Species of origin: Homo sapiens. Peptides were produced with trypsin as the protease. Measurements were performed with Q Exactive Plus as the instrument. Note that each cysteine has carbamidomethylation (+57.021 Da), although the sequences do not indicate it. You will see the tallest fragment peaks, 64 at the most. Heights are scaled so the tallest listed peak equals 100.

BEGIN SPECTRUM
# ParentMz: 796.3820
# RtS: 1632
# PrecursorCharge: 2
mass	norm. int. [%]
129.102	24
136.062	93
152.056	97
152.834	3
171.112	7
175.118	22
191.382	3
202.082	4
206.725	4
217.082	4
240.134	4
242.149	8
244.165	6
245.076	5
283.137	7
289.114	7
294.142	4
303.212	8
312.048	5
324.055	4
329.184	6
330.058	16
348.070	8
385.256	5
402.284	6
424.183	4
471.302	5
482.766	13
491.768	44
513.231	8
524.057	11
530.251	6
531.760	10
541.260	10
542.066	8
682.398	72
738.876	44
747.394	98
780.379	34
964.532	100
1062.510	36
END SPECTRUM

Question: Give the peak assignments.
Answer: 175.118 [y1+ +R] | 303.212 [y2+ +K] | 402.284 [y3+ +V] | 780.379 [y6+ +PNS[Phospho]] | 1062.510 [y9+ +PGQ] | 531.760 [y9++] | 171.112 [b2+ +LG] | 242.149 [b3+ +A] | 329.184 [b4+ +S] | 530.251 [b6+ +NS] | 385.256 [y3-NH3+] | 471.302 [y4-H3PO4+] | 682.398 [y6-H3PO4+] | 964.532 [y9-H3PO4+] | 482.766 [y9-H3PO4++] | 513.231 [b6-NH3+] | 747.394 [precursor-H3PO4++] | 202.082 [internal-SN] | 289.114 [internal-SNS]

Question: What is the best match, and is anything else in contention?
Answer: LGASNSPGQPNS[Phospho]VKR
ID confidence: high, 99%
Alternative assignments: n/a

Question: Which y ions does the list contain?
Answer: y1, y2, y3, y6 and y9.

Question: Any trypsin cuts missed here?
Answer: It contains 1, located after K14.